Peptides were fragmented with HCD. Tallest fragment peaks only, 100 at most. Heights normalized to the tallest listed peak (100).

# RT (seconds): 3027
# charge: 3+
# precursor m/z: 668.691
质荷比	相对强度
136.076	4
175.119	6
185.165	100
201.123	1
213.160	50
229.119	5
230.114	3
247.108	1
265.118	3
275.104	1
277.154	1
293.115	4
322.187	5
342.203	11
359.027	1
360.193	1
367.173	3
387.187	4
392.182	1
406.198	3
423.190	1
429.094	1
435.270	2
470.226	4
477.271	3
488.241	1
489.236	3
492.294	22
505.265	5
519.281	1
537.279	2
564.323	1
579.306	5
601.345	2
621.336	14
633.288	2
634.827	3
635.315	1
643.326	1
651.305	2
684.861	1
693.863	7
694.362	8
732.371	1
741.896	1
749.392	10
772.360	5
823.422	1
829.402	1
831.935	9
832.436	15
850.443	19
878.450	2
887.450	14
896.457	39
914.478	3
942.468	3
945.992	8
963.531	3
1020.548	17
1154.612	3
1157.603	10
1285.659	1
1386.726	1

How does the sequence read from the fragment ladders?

Precursor (3+) at m/z 668.691: neutral mass 2003.051 Da.

From a start of water plus a proton (19.018), the y ions read from the C-terminal end:
y1 175.119: +156.101 = R
y2 322.187: +147.068 = F
y3 435.270: +113.083 = L/I
y4 492.294: +57.024 = G
y5 621.336: +129.042 = E
y6 749.392: +128.056 = Q
y7 850.443: +101.051 = T
y8 963.531: +113.088 = L/I
y9 1020.548: +57.017 = G
y10 1157.603: +137.055 = H
y11 1285.659: +128.056 = Q
y12 1386.726: +101.067 = T
Subtracting the last y ion from MH+: 617.33 = a gap that this step does not resolve

b-ion series, N-terminus onward, starting at 1.007 (a proton):
b2 213.160: +212.153 = possibly L/I + V (order not shown)
b3 342.203: +129.043 = E
b4 505.265: +163.062 = Y
b ion 1154.612: +649.347 = a gap that this step does not resolve

Given the precursor mass, the b ion at 505.265 and the y ion at 1386.726 break bonds that are 113.07 apart: L/I

Partial sequence: [212.153 Da]EYLTQHGLTQEGLFR. I and L are not distinguished.

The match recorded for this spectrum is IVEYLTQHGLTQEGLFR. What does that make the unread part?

The gap of 212.153 is IV, calculated 212.152.
The peptide's calculated mass is 2003.048 Da.

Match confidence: high, 99%
Annotated peaks: 136.076 imm Y, 175.119 y1, 185.165 a2, 201.123 int(VE-CO), 213.160 b2, 229.119 int(VE), 230.114 int(TQ), 265.118 int(EY-CO), 275.104 int(EY-H2O), 277.154 int(YL), 293.115 int(EY), 322.187 y2, 342.203 b3, 367.173 int(TQH), 392.182 int(VEY), 406.198 int(EYL), 435.270 y3, 477.271 a4, 492.294 y4, 505.265 b4, 579.306 y10++, 621.336 y5, 634.827 y11-NH3++, 684.861 y12-H2O++, 693.863 y12++, 694.362 y12++ isotope, 732.371 y6-NH3, 741.896 y13-NH3++, 749.392 y6, 823.422 y14-NH3++, 831.935 y14++, 832.436 y7-H2O, 850.443 y7, 887.450 y15-H2O++, 896.457 y15++, 945.992 y16++, 963.531 y8, 1020.548 y9, 1154.612 b10, 1157.603 y10, 1285.659 y11, 1386.726 y12